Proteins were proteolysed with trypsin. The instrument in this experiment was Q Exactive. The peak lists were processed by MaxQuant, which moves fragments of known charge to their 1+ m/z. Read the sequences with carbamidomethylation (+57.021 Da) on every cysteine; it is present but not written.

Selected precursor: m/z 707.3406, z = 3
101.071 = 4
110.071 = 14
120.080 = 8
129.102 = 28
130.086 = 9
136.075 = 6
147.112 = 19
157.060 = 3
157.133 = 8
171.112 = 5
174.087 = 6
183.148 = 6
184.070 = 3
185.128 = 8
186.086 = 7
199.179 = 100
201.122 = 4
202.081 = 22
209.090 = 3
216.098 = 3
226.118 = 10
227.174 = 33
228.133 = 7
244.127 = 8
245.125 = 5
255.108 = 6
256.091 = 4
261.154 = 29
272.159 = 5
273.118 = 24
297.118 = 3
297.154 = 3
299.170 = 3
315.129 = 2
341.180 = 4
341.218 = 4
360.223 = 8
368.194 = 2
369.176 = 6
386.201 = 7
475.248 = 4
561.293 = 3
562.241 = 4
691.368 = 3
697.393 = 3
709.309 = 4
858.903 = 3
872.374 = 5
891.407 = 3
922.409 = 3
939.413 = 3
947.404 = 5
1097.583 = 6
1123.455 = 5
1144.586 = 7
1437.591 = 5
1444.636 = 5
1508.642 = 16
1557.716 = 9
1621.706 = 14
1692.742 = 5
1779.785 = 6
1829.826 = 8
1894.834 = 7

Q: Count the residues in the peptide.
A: 19 amino acid residues.

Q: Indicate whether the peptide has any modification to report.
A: Yes; oxidation on M15.

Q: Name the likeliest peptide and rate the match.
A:
#1 LLNSAIANAEHNYSM[Oxidation]DVNK (high)

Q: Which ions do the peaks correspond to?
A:
y1	147.11
y2	261.15
y3	360.22
y4	475.25
y6	709.31
y7	872.37
y9++	562.24
y12	1437.59
y13	1508.64
y14	1621.71
y15	1692.74
y16	1779.79
y17++	947.40
b2	227.17
b3	341.22
y1-H2O	129.10
y1-NH3	130.09
y2-NH3	244.13
y13-CH4SO	1444.64
y14-CH4SO	1557.72
y17-CH4SO	1829.83
a2	199.18
int(AI-CO)	157.13
int(NS-CO)	174.09
int(NS-H2O)	184.07
int(AI)	185.13
int(AN)	186.09
int(NS)	202.08
int(LN)	228.13
int(NSA-H2O)	255.11
int(SAI)	272.16
int(NSA)	273.12
int(NAE-H2O)	297.12
int(IAN)	299.17
int(NAE)	315.13
int(LNSA)	386.20
imm. H	110.07
imm. Y	136.08